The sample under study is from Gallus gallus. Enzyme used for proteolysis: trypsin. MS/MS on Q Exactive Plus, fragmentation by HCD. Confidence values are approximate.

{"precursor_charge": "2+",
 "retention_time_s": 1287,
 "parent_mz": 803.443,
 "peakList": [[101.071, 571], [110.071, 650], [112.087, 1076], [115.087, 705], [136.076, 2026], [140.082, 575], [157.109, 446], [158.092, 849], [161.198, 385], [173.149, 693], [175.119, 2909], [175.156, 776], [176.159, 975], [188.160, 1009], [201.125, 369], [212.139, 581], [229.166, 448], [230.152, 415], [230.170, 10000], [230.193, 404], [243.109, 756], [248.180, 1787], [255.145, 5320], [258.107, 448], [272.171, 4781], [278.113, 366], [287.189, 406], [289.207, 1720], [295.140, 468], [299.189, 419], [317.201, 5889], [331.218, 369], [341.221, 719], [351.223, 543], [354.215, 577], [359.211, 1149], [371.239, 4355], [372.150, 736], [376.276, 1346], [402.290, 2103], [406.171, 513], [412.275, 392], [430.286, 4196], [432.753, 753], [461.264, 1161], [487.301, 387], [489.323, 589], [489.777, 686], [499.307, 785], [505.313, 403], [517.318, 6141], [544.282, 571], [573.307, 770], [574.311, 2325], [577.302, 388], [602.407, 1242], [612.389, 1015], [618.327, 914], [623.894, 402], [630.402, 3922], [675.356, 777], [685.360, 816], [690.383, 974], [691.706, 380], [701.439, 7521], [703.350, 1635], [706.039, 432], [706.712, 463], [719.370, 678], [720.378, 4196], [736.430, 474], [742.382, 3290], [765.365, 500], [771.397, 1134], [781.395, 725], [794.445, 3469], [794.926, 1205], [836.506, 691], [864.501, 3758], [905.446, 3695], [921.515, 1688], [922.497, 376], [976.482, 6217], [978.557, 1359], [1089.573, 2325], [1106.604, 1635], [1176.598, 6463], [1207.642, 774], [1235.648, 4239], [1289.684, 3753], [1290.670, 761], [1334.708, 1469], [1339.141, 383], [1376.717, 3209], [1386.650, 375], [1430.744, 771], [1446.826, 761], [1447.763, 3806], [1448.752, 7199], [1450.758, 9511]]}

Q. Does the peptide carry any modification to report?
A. Modified: yes (a TMT 6/10/11-plex tag on the N-terminus).

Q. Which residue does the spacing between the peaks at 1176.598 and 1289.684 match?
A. Here the gap is 113.086, a match for leucine or isoleucine (L/I) with its residue mass of 113.084.

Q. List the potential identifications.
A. [TMT6plex]-SLSIAYGGQEVPR
Conf.: almost certain

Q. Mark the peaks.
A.
- y1, 175.119
- y2, 272.171
- y3, 371.239
- y6, 685.360
- y7, 742.382
- y8, 905.446
- y9, 976.482
- y10, 1089.573
- y11, 1176.598
- y12, 1289.684
- b1, 317.201
- b2, 430.286
- b3, 517.318
- b4, 630.402
- b5, 701.439
- b6, 864.501
- b7, 921.515
- b9, 1106.604
- b10, 1235.648
- b11, 1334.708
- y1-H2O, 157.109
- y1-NH3, 158.092
- y2-NH3, 255.145
- y3-NH3, 354.215
- b2-H2O, 412.275
- b3-H2O, 499.307
- b4-H2O, 612.389
- a1, 289.207
- a2, 402.290
- a3, 489.323
- a4, 602.407
- a6, 836.506
- a10, 1207.642
- prec-NH3++, 794.926
- int. LS, 201.125
- int. GGQ, 243.109
- int. QE, 258.107
- int. YGG, 278.113
- int. GGQE, 372.150
- int. YGGQ, 406.171
- immonium Q, 101.071
- immonium R-NH3, 112.087
- immonium Y, 136.076
- intact tag, 230.170

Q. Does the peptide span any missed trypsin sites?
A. Count: 0.

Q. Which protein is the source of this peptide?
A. CgABP260 (Q90WF0), residues 1503 to 1515.

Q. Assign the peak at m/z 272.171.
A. Peak m/z 272.171 -> y2: the last 2 residues (PR), charge 1+.

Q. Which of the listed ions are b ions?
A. b1, b2, b3, b4, b5, b6, b7, b9, b10 and b11.